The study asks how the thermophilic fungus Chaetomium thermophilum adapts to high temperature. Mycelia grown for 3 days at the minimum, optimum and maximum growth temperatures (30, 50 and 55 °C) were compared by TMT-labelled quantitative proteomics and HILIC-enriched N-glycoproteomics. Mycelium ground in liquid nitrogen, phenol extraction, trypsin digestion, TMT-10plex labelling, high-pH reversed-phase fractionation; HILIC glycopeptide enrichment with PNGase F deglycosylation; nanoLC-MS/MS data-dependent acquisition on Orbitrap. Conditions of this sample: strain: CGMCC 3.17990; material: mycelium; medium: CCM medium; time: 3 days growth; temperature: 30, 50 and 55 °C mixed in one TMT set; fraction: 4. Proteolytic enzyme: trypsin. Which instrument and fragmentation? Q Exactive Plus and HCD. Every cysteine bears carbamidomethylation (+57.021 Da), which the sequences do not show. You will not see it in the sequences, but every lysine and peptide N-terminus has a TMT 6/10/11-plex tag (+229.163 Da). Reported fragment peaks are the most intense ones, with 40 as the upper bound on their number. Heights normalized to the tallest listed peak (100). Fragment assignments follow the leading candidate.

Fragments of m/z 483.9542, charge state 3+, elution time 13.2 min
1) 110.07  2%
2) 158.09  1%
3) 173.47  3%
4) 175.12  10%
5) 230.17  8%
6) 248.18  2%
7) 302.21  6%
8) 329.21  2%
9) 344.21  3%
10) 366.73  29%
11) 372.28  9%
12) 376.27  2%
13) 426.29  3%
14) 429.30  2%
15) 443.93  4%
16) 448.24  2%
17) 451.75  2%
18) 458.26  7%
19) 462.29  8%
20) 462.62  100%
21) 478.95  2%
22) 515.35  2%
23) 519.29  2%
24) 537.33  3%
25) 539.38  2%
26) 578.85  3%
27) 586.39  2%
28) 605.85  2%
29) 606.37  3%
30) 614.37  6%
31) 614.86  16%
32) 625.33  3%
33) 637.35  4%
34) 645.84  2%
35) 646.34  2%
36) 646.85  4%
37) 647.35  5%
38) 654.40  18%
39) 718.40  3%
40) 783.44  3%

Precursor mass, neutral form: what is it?
With 1.00728 as the proton mass, (m/z − 1.00728) × 3 = 1448.841 Da.

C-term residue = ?
R (arginine).

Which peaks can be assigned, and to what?
175.12 y1 +R
302.21 y3(2+) +AK
366.73 y4(2+) +E
537.33 y7(2+) +IID
718.40 b4
158.09 y1-17
515.35 y2-17
586.39 y3-17
426.29 b2-64
539.38 b3-64
654.40 b4-64
783.44 b5-64
462.62 p-64(3+)
230.17 cleaved tag

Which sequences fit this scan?
M[Oxidation]IIDEAKR (99%)

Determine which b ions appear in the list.
b4.